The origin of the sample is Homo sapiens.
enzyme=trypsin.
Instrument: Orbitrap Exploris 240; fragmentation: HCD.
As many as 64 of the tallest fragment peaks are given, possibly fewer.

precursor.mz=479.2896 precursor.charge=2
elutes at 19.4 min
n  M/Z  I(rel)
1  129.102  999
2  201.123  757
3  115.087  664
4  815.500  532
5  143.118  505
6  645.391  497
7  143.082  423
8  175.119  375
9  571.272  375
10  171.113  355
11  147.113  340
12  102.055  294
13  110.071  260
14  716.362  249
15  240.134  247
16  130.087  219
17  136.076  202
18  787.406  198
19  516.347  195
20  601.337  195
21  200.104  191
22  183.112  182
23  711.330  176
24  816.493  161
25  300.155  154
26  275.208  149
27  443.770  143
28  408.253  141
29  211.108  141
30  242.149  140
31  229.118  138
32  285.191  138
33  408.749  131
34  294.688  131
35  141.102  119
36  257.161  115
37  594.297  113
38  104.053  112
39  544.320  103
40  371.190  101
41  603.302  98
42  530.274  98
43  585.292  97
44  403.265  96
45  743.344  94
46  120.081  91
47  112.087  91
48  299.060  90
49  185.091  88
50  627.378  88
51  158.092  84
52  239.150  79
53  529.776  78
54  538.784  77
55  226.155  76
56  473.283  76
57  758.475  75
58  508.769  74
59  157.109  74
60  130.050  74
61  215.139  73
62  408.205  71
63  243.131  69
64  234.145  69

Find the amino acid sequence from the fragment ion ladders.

Given a precursor m/z of 479.2896 and a charge of 2+, the neutral mass equals 956.565 Da.

The y series goes from the C-terminus, and its starting value is water plus a proton (19.018):
y1 147.113: +128.095 = K
y2 275.208: +128.095 = K
y3 403.265: +128.057 = Q
y4 516.347: +113.082 = L/I
y5 645.391: +129.044 = E
y6 758.475: +113.084 = L/I
y7 815.500: +57.025 = G
Delta (MH+ - last y): 142.07 = possibly A + A

b-ion ladder, read starting at the N-terminus, from a single proton (1.007):
b2 143.082: +142.075 = possibly A + A
b3 200.104: +57.022 = G

That gives <gap 142.075>GLELQKK; these steps do not settle the rest. Read L as L or I.

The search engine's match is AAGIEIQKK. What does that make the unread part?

AA weighs 142.074, for the gap of 142.075.
Whole peptide: calculated 956.565 Da, measured 956.565.

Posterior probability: 0.99
Matched peaks:
ion	m/z
Imm-E	102.055
a2	115.087
y1-H2O	129.102
y1-NH3	130.087
b2	143.082
y1	147.113
b3	200.104
internal AGI	242.149
y2	275.208
internal GIE	300.155
internal EIQ	371.190
y3	403.265
y7++	408.253
y8++	443.770
y4	516.347
y5-H2O	627.378
y5	645.391
y6	758.475
y7	815.500